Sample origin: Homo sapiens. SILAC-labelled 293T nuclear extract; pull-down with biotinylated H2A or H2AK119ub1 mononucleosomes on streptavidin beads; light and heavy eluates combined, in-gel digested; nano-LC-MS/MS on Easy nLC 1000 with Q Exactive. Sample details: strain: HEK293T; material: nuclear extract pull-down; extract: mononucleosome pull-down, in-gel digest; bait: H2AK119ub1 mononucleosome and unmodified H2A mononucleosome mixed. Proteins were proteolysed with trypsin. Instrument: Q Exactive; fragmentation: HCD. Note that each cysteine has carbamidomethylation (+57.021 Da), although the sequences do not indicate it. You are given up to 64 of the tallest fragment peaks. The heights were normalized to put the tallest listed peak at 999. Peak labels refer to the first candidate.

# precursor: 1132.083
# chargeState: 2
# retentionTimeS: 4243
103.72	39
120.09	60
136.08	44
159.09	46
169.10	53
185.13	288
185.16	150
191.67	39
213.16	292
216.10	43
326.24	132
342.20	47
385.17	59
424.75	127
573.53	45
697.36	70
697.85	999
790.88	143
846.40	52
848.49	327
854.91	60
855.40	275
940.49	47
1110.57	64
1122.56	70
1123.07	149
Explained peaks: y1 +R(+10.01) at 185.13, y7 at 848.49, y12 2+ at 697.85, y14 2+ +AD at 790.88, y15 2+ +E at 855.40, b2 +LV at 213.16, b3 +I at 326.24, b9 at 940.49, y15-H2O 2+ at 846.40, a2 at 185.16, precursor-H2O 2+ at 1123.07, int ILD at 342.20
Proposed peptide: LVILDEADAMTQDAQNALR(+10.01)R(+10.01) (0.90)
Mods: a heavy SILAC label on R19 and a heavy SILAC label on R20 | Molecular formula: C81[13C]12H159N21[15N]8O33S | Calculated mass: 2262.1541 Da | Matched intensity: 78% | Cleavages seen: 8 of 19 | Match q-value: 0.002 | Protein match: Replication factor C subunit 5 (RFC5, P40937) | Organism: Homo sapiens | Stretches of unproven order: L1-V2, L4-D5, A7-D8, M10-D13, A14-R19